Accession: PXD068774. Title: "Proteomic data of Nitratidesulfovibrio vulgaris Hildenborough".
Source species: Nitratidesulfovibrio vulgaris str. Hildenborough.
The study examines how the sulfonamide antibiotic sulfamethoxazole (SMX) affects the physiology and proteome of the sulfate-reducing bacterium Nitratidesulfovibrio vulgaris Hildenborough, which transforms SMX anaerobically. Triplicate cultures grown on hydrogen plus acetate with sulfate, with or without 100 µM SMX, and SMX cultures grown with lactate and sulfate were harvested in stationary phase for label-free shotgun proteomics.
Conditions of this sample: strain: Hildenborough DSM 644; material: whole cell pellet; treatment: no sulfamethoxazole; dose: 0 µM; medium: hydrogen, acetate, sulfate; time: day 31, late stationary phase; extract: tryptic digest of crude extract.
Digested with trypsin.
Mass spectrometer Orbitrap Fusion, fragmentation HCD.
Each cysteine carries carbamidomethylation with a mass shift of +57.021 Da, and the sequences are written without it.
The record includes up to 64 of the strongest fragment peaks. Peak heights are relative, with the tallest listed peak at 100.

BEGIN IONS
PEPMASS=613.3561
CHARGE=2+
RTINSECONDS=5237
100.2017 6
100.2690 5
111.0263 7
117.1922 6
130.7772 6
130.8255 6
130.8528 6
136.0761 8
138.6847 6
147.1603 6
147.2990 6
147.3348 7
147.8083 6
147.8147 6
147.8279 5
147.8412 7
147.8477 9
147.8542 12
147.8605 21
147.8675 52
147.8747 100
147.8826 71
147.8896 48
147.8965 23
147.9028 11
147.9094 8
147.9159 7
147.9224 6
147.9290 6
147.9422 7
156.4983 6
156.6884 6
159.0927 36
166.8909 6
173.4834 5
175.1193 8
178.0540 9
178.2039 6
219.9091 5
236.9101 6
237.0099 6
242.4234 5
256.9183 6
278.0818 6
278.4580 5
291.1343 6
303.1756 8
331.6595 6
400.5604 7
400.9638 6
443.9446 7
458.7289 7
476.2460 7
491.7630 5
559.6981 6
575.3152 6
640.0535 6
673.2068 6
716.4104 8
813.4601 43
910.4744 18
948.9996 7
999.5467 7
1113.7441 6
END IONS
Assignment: LLWPALAQASR
ID confidence: 0.90
Explained intensity: 14%; From protein: Glycolate oxidase, iron-sulfur subunit, putative (DVU_0826, Q72DV3); Residues whose order the peaks leave open: A5-S10
Assigned peaks:
m/z 175.1193: y1
m/z 716.4104: y7
m/z 813.4601: y8
m/z 999.5467: y9
m/z 491.7630: y9-NH3++
m/z 159.0927: immonium W